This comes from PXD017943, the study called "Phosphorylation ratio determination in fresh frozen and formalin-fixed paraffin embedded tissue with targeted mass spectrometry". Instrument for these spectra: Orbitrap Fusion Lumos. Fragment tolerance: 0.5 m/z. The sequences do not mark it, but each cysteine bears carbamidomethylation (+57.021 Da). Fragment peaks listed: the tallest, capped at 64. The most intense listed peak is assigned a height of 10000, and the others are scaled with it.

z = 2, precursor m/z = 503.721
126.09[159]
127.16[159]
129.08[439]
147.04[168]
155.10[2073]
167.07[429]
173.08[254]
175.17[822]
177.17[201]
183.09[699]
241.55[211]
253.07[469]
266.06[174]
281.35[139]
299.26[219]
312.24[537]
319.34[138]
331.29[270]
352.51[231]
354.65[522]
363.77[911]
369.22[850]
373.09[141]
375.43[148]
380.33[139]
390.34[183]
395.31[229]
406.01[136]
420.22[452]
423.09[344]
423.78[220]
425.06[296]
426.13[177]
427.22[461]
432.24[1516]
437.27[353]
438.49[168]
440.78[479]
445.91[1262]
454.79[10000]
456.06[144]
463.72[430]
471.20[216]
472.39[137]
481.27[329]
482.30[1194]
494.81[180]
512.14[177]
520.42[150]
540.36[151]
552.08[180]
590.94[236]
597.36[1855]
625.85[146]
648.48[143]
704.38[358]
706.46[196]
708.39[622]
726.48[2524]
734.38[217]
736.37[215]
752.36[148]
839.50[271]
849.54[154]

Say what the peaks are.
175.17,y1+
482.30,y4+
726.48,y6+
363.77,y6++
708.39,y6-H2O+
183.09,b2-H3PO4+
427.22,b4-H3PO4+
734.38,b7-H3PO4+
253.07,a2+
597.36,y5+ or b6-H3PO4+
454.79,parent-H3PO4++

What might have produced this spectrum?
{"LS(ph)EDGLHR": "98%"}

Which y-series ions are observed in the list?
y1, y4 and y6.